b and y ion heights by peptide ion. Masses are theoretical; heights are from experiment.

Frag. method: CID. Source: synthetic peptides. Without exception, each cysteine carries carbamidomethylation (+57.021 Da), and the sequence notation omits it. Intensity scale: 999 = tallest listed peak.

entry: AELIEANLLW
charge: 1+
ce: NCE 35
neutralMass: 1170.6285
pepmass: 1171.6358
ions:
  - {mz: 427.255, intensity: 21, ion: "b4"}
  - {mz: 431.265, intensity: 4, ion: "y3"}
  - {mz: 545.308, intensity: 25, ion: "y4"}
  - {mz: 556.298, intensity: 23, ion: "b5"}
  - {mz: 616.345, intensity: 23, ion: "y5"}
  - {mz: 627.335, intensity: 58, ion: "b6"}
  - {mz: 741.378, intensity: 142, ion: "b7"}
  - {mz: 745.388, intensity: 48, ion: "y6"}
  - {mz: 854.462, intensity: 745, ion: "b8"}
  - {mz: 858.472, intensity: 22, ion: "y7"}
  - {mz: 967.546, intensity: 999, ion: "b9"}
  - {mz: 971.556, intensity: 26, ion: "y8"}
  - {mz: 1100.599, intensity: 8, ion: "y9"}

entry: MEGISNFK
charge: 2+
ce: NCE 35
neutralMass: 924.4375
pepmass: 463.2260
ions:
  - {mz: 147.113, intensity: 6, ion: "y1"}
  - {mz: 248.132, intensity: 1, ion: "y4++"}
  - {mz: 261.090, intensity: 391, ion: "b2"}
  - {mz: 294.181, intensity: 25, ion: "y2"}
  - {mz: 304.674, intensity: 1, ion: "y5++"}
  - {mz: 318.112, intensity: 56, ion: "b3"}
  - {mz: 333.184, intensity: 1, ion: "y6++"}
  - {mz: 397.706, intensity: 11, ion: "y7++"}
  - {mz: 408.224, intensity: 28, ion: "y3"}
  - {mz: 431.196, intensity: 93, ion: "b4"}
  - {mz: 495.256, intensity: 258, ion: "y4"}
  - {mz: 518.228, intensity: 5, ion: "b5"}
  - {mz: 608.340, intensity: 32, ion: "y5"}
  - {mz: 632.271, intensity: 8, ion: "b6"}
  - {mz: 665.362, intensity: 999, ion: "y6"}
  - {mz: 779.339, intensity: 7, ion: "b7"}
  - {mz: 794.404, intensity: 213, ion: "y7"}

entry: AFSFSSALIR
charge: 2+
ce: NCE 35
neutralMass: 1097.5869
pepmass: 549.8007
ions:
  - {mz: 175.119, intensity: 49, ion: "y1"}
  - {mz: 219.113, intensity: 142, ion: "b2"}
  - {mz: 280.182, intensity: 2, ion: "y5++"}
  - {mz: 288.203, intensity: 157, ion: "y2"}
  - {mz: 306.145, intensity: 115, ion: "b3"}
  - {mz: 397.232, intensity: 13, ion: "y7++"}
  - {mz: 401.287, intensity: 133, ion: "y3"}
  - {mz: 440.748, intensity: 67, ion: "y8++"}
  - {mz: 453.213, intensity: 111, ion: "b4"}
  - {mz: 472.324, intensity: 121, ion: "y4"}
  - {mz: 514.282, intensity: 132, ion: "y9++"}
  - {mz: 540.245, intensity: 162, ion: "b5"}
  - {mz: 559.356, intensity: 205, ion: "y5"}
  - {mz: 646.388, intensity: 999, ion: "y6"}
  - {mz: 698.314, intensity: 47, ion: "b7"}
  - {mz: 793.457, intensity: 234, ion: "y7"}
  - {mz: 811.398, intensity: 37, ion: "b8"}
  - {mz: 880.489, intensity: 540, ion: "y8"}
  - {mz: 924.483, intensity: 54, ion: "b9"}
  - {mz: 1027.557, intensity: 1, ion: "y9"}

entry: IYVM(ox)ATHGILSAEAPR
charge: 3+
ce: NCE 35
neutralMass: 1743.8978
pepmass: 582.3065
ions:
  - {mz: 172.108, intensity: 1, ion: "y3++"}
  - {mz: 175.119, intensity: 10, ion: "y1"}
  - {mz: 272.148, intensity: 89, ion: "y5++"}
  - {mz: 272.172, intensity: 89, ion: "y2"}
  - {mz: 277.155, intensity: 162, ion: "b2"}
  - {mz: 315.664, intensity: 89, ion: "y6++"}
  - {mz: 343.209, intensity: 205, ion: "y3"}
  - {mz: 372.206, intensity: 120, ion: "y7++"}
  - {mz: 376.223, intensity: 28, ion: "b3"}
  - {mz: 416.705, intensity: 12, ion: "b7++"}
  - {mz: 428.748, intensity: 10, ion: "y8++"}
  - {mz: 445.215, intensity: 39, ion: "b8++"}
  - {mz: 457.259, intensity: 5, ion: "y9++"}
  - {mz: 472.251, intensity: 627, ion: "y4"}
  - {mz: 501.758, intensity: 380, ion: "b9++"}
  - {mz: 523.258, intensity: 25, ion: "b4"}
  - {mz: 525.788, intensity: 45, ion: "y10++"}
  - {mz: 543.289, intensity: 340, ion: "y5"}
  - {mz: 558.299, intensity: 549, ion: "b10++"}
  - {mz: 576.312, intensity: 83, ion: "y11++"}
  - {mz: 594.296, intensity: 24, ion: "b5"}
  - {mz: 601.816, intensity: 175, ion: "b11++"}
  - {mz: 611.831, intensity: 77, ion: "y12++"}
  - {mz: 630.321, intensity: 723, ion: "y6"}
  - {mz: 637.334, intensity: 65, ion: "b12++"}
  - {mz: 685.348, intensity: 181, ion: "y13++"}
  - {mz: 695.343, intensity: 19, ion: "b6"}
  - {mz: 701.855, intensity: 151, ion: "b13++"}
  - {mz: 734.882, intensity: 999, ion: "y14++"}
  - {mz: 737.374, intensity: 79, ion: "b14++"}
  - {mz: 743.405, intensity: 345, ion: "y7"}
  - {mz: 785.900, intensity: 5, ion: "b15++"}
  - {mz: 816.414, intensity: 212, ion: "y15++"}
  - {mz: 832.402, intensity: 10, ion: "b7"}
  - {mz: 856.489, intensity: 4, ion: "y8"}
  - {mz: 889.424, intensity: 41, ion: "b8"}
  - {mz: 913.510, intensity: 15, ion: "y9"}
  - {mz: 1002.508, intensity: 307, ion: "b9"}
  - {mz: 1050.569, intensity: 3, ion: "y10"}
  - {mz: 1115.592, intensity: 98, ion: "b10"}
  - {mz: 1202.624, intensity: 13, ion: "b11"}

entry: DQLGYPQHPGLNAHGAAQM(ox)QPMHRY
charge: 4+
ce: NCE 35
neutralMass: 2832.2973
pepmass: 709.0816
ions:
  - {mz: 235.116, intensity: 4, ion: "y5+++"}
  - {mz: 238.124, intensity: 1, ion: "y3++"}
  - {mz: 244.093, intensity: 105, ion: "b2"}
  - {mz: 277.803, intensity: 2, ion: "y6+++"}
  - {mz: 338.182, intensity: 13, ion: "y2"}
  - {mz: 352.171, intensity: 8, ion: "y5++"}
  - {mz: 357.177, intensity: 52, ion: "b3"}
  - {mz: 369.501, intensity: 4, ion: "y8+++"}
  - {mz: 393.180, intensity: 2, ion: "y9+++"}
  - {mz: 414.198, intensity: 33, ion: "b4"}
  - {mz: 416.200, intensity: 4, ion: "y6++"}
  - {mz: 470.220, intensity: 3, ion: "b8++"}
  - {mz: 475.241, intensity: 28, ion: "y3"}
  - {mz: 481.552, intensity: 6, ion: "y12+++"}
  - {mz: 489.718, intensity: 5, ion: "y7++"}
  - {mz: 505.231, intensity: 10, ion: "y13+++"}
  - {mz: 510.248, intensity: 12, ion: "b14+++"}
  - {mz: 518.746, intensity: 4, ion: "b9++"}
  - {mz: 529.255, intensity: 8, ion: "b15+++"}
  - {mz: 543.245, intensity: 11, ion: "y14+++"}
  - {mz: 547.257, intensity: 8, ion: "b10++"}
  - {mz: 576.613, intensity: 9, ion: "b17+++"}
  - {mz: 577.262, intensity: 97, ion: "b5"}
  - {mz: 580.940, intensity: 6, ion: "y15+++"}
  - {mz: 589.266, intensity: 4, ion: "y9++"}
  - {mz: 606.282, intensity: 20, ion: "y4"}
  - {mz: 619.299, intensity: 52, ion: "b18+++"}
  - {mz: 624.784, intensity: 9, ion: "y10++"}
  - {mz: 632.298, intensity: 47, ion: "y17+++"}
  - {mz: 653.295, intensity: 43, ion: "y11++"}
  - {mz: 668.311, intensity: 23, ion: "b19+++"}
  - {mz: 674.314, intensity: 28, ion: "b6"}
  - {mz: 677.984, intensity: 97, ion: "y18+++"}
  - {mz: 696.339, intensity: 24, ion: "b13++"}
  - {mz: 703.334, intensity: 28, ion: "y5"}
  - {mz: 710.997, intensity: 1, ion: "b20+++"}
  - {mz: 720.671, intensity: 10, ion: "y19+++"}
  - {mz: 721.824, intensity: 22, ion: "y12++"}
  - {mz: 743.348, intensity: 4, ion: "b21+++"}
  - {mz: 757.343, intensity: 10, ion: "y13++"}
  - {mz: 764.868, intensity: 16, ion: "b14++"}
  - {mz: 787.028, intensity: 8, ion: "b22+++"}
  - {mz: 793.379, intensity: 7, ion: "b15++"}
  - {mz: 802.373, intensity: 9, ion: "b7"}
  - {mz: 807.376, intensity: 222, ion: "y21+++"}
  - {mz: 814.364, intensity: 16, ion: "y14++"}
  - {mz: 826.383, intensity: 27, ion: "y22+++"}
  - {mz: 831.393, intensity: 13, ion: "y6"}
  - {mz: 832.715, intensity: 15, ion: "b23+++"}
  - {mz: 864.078, intensity: 999, ion: "y23+++"}
  - {mz: 864.416, intensity: 999, ion: "b17++"}
  - {mz: 870.906, intensity: 6, ion: "y15++"}
  - {mz: 884.748, intensity: 3, ion: "b24+++"}
  - {mz: 899.417, intensity: 21, ion: "y16++"}
  - {mz: 928.445, intensity: 11, ion: "b18++"}
  - {mz: 939.432, intensity: 25, ion: "b8"}
  - {mz: 947.944, intensity: 167, ion: "y17++"}
  - {mz: 978.428, intensity: 5, ion: "y7"}
  - {mz: 1001.963, intensity: 8, ion: "b19++"}
  - {mz: 1016.473, intensity: 60, ion: "y18++"}
  - {mz: 1036.485, intensity: 2, ion: "b9"}
  - {mz: 1065.992, intensity: 5, ion: "b20++"}
  - {mz: 1080.502, intensity: 6, ion: "y19++"}
  - {mz: 1093.506, intensity: 1, ion: "b10"}
  - {mz: 1106.487, intensity: 2, ion: "y8"}
  - {mz: 1114.519, intensity: 1, ion: "b21++"}
  - {mz: 1129.029, intensity: 8, ion: "y20++"}
  - {mz: 1177.524, intensity: 3, ion: "y9"}
  - {mz: 1206.590, intensity: 4, ion: "b11"}
  - {mz: 1210.560, intensity: 1, ion: "y21++"}
  - {mz: 1248.561, intensity: 1, ion: "y10"}
  - {mz: 1248.568, intensity: 1, ion: "b23++"}
  - {mz: 1305.583, intensity: 3, ion: "y11"}
  - {mz: 1320.633, intensity: 1, ion: "b12"}
  - {mz: 1391.670, intensity: 2, ion: "b13"}
  - {mz: 1442.642, intensity: 1, ion: "y12"}
  - {mz: 1513.679, intensity: 1, ion: "y13"}
  - {mz: 1797.827, intensity: 1, ion: "y16"}

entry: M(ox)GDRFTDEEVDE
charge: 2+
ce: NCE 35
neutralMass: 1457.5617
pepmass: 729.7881
ions:
  - {mz: 205.064, intensity: 1, ion: "b2"}
  - {mz: 263.087, intensity: 156, ion: "y2"}
  - {mz: 320.091, intensity: 6, ion: "b3"}
  - {mz: 362.156, intensity: 55, ion: "y3"}
  - {mz: 420.171, intensity: 17, ion: "b7++"}
  - {mz: 476.192, intensity: 29, ion: "b4"}
  - {mz: 484.693, intensity: 42, ion: "b8++"}
  - {mz: 491.198, intensity: 44, ion: "y4"}
  - {mz: 549.214, intensity: 516, ion: "b9++"}
  - {mz: 570.246, intensity: 5, ion: "y9++"}
  - {mz: 598.748, intensity: 245, ion: "b10++"}
  - {mz: 620.241, intensity: 32, ion: "y5"}
  - {mz: 623.261, intensity: 43, ion: "b5"}
  - {mz: 627.760, intensity: 1, ion: "y10++"}
  - {mz: 656.262, intensity: 999, ion: "b11++"}
  - {mz: 656.270, intensity: 999, ion: "y11++"}
  - {mz: 724.308, intensity: 1, ion: "b6"}
  - {mz: 735.268, intensity: 2, ion: "y6"}
  - {mz: 836.316, intensity: 26, ion: "y7"}
  - {mz: 839.335, intensity: 107, ion: "b7"}
  - {mz: 968.378, intensity: 193, ion: "b8"}
  - {mz: 983.384, intensity: 15, ion: "y8"}
  - {mz: 1097.420, intensity: 349, ion: "b9"}
  - {mz: 1139.485, intensity: 10, ion: "y9"}
  - {mz: 1196.489, intensity: 582, ion: "b10"}
  - {mz: 1254.512, intensity: 1, ion: "y10"}
  - {mz: 1311.516, intensity: 32, ion: "b11"}
  - {mz: 1311.534, intensity: 32, ion: "y11"}

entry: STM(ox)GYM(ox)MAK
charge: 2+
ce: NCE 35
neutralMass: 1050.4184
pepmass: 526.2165
ions:
  - {mz: 147.113, intensity: 1, ion: "y1"}
  - {mz: 189.087, intensity: 64, ion: "b2"}
  - {mz: 218.150, intensity: 29, ion: "y2"}
  - {mz: 330.148, intensity: 3, ion: "y5++"}
  - {mz: 336.122, intensity: 43, ion: "b3"}
  - {mz: 349.190, intensity: 58, ion: "y3"}
  - {mz: 393.144, intensity: 20, ion: "b4"}
  - {mz: 432.177, intensity: 999, ion: "y7++"}
  - {mz: 482.700, intensity: 113, ion: "y8++"}
  - {mz: 496.226, intensity: 119, ion: "y4"}
  - {mz: 556.207, intensity: 26, ion: "b5"}
  - {mz: 659.289, intensity: 59, ion: "y5"}
  - {mz: 703.243, intensity: 36, ion: "b6"}
  - {mz: 716.311, intensity: 484, ion: "y6"}
  - {mz: 834.283, intensity: 34, ion: "b7"}
  - {mz: 863.346, intensity: 306, ion: "y7"}
  - {mz: 905.320, intensity: 66, ion: "b8"}
  - {mz: 964.394, intensity: 1, ion: "y8"}

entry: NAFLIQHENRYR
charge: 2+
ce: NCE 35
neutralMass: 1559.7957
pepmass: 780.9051
ions:
  - {mz: 333.156, intensity: 888, ion: "b3"}
  - {mz: 338.182, intensity: 325, ion: "y2"}
  - {mz: 446.240, intensity: 576, ion: "b4"}
  - {mz: 477.246, intensity: 61, ion: "b8++"}
  - {mz: 494.283, intensity: 121, ion: "y3"}
  - {mz: 501.747, intensity: 109, ion: "y7++"}
  - {mz: 534.267, intensity: 96, ion: "b9++"}
  - {mz: 558.289, intensity: 302, ion: "y8++"}
  - {mz: 559.324, intensity: 108, ion: "b5"}
  - {mz: 608.326, intensity: 999, ion: "y4"}
  - {mz: 612.318, intensity: 116, ion: "b10++"}
  - {mz: 614.831, intensity: 387, ion: "y9++"}
  - {mz: 687.382, intensity: 149, ion: "b6"}
  - {mz: 688.365, intensity: 369, ion: "y10++"}
  - {mz: 693.849, intensity: 279, ion: "b11++"}
  - {mz: 723.884, intensity: 232, ion: "y11++"}
  - {mz: 737.369, intensity: 419, ion: "y5"}
  - {mz: 824.441, intensity: 130, ion: "b7"}
  - {mz: 874.428, intensity: 187, ion: "y6"}
  - {mz: 953.484, intensity: 608, ion: "b8"}
  - {mz: 1002.486, intensity: 152, ion: "y7"}
  - {mz: 1067.527, intensity: 88, ion: "b9"}
  - {mz: 1115.570, intensity: 178, ion: "y8"}
  - {mz: 1223.628, intensity: 248, ion: "b10"}
  - {mz: 1228.655, intensity: 61, ion: "y9"}
  - {mz: 1386.691, intensity: 531, ion: "b11"}

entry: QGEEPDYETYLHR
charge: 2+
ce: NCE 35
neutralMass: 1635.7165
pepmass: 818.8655
ions:
  - {mz: 312.178, intensity: 128, ion: "y2"}
  - {mz: 315.130, intensity: 45, ion: "b3"}
  - {mz: 425.262, intensity: 167, ion: "y3"}
  - {mz: 444.173, intensity: 143, ion: "b4"}
  - {mz: 491.243, intensity: 28, ion: "y7++"}
  - {mz: 541.225, intensity: 13, ion: "b5"}
  - {mz: 588.325, intensity: 240, ion: "y4"}
  - {mz: 597.283, intensity: 613, ion: "y9++"}
  - {mz: 656.252, intensity: 105, ion: "b6"}
  - {mz: 661.804, intensity: 49, ion: "y10++"}
  - {mz: 689.373, intensity: 387, ion: "y5"}
  - {mz: 726.326, intensity: 85, ion: "y11++"}
  - {mz: 731.810, intensity: 6, ion: "b12++"}
  - {mz: 754.836, intensity: 95, ion: "y12++"}
  - {mz: 818.416, intensity: 4, ion: "y6"}
  - {mz: 819.316, intensity: 7, ion: "b7"}
  - {mz: 948.358, intensity: 90, ion: "b8"}
  - {mz: 981.479, intensity: 586, ion: "y7"}
  - {mz: 1049.406, intensity: 30, ion: "b9"}
  - {mz: 1096.506, intensity: 65, ion: "y8"}
  - {mz: 1193.559, intensity: 999, ion: "y9"}
  - {mz: 1212.469, intensity: 44, ion: "b10"}
  - {mz: 1322.601, intensity: 128, ion: "y10"}
  - {mz: 1325.553, intensity: 51, ion: "b11"}
  - {mz: 1451.644, intensity: 14, ion: "y11"}
  - {mz: 1462.612, intensity: 85, ion: "b12"}